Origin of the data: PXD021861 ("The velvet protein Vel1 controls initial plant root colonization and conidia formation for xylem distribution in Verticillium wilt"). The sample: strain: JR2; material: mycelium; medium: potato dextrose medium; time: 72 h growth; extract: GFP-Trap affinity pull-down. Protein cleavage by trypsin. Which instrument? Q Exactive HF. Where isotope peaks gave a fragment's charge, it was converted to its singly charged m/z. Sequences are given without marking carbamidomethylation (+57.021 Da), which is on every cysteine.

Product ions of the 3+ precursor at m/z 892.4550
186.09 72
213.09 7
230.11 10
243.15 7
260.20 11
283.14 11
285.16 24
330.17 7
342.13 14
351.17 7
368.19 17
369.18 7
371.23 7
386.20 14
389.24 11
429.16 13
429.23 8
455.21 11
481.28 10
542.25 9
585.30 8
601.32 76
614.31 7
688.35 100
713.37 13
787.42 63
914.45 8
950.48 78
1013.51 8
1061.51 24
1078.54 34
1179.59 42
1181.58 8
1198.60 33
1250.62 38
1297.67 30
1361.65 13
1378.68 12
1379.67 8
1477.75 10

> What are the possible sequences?
ANVTLDVNKNEVQATQYVSPDELK
Estimated confidence: confident, 99%

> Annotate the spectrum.
ion	m/z
y6	688.35
y8	950.48
y5	601.32
b2	186.09
y7	787.42
y10	1179.59
y11	1250.62
y9	1078.54
b11	1198.60
b12	1297.67
y9-NH3	1061.51
b3	285.16
b4-H2O	368.19
b4	386.20
int(PDE)	342.13
y12-NH3	1361.65
int(SPDE)	429.16
y12	1378.68
int(PDEL)	455.21
y2	260.20
y3	389.24
y13	1477.75
b5-H2O	481.28
int(TQ)	230.11
b11-NH3	1181.58
int(VTLD)	429.23
int(PD)	213.09
int(TLD)	330.17
b4-NH3	369.18
int(NK)	243.15
y3-H2O	371.23
b6	614.31

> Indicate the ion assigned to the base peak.
m/z 688.35 is due to y6, that is, the last 6 residues (SPDELK), charge 1+.

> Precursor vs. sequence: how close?
Calc. m/z 892.4556, error -0.7 ppm.

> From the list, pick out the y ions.
y2, y3, y5, y6, y7, y8, y9, y10, y11, y12 and y13.